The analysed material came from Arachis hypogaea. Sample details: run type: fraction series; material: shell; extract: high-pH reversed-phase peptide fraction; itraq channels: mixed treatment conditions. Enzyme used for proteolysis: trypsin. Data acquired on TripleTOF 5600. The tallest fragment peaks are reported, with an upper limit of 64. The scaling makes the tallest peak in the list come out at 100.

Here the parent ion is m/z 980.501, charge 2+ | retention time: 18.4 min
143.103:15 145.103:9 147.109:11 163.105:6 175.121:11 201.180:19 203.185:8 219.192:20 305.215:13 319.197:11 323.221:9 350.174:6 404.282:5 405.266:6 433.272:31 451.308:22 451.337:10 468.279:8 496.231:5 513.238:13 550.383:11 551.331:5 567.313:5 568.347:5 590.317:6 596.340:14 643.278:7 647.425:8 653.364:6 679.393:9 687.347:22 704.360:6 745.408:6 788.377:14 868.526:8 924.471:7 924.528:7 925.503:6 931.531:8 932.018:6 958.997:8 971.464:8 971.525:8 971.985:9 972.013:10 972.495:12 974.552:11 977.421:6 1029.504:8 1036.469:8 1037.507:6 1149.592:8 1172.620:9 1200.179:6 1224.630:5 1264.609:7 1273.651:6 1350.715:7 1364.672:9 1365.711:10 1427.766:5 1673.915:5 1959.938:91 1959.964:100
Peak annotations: 175.121 = y1+, 305.215 = intact tag, 433.272 = b1+, 568.347 = a2+, 596.340 = b2+, 687.347 = y6+, 788.377 = y7+, 971.985 = parent-NH3++, 972.495 = parent-NH3++ M+1, 1149.592 = y10+, 1172.620 = b7+, 1273.651 = b8+, 1364.672 = y12+
Shortlist: {"[+304.2054]-QYTNITFTPTQADR": "probable"}
Monoisotopic mass: 1959.0005 Da | Matched intensity: 21% | Bond coverage: 6 of 13 | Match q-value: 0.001 | Observed mass: 1958.987 Da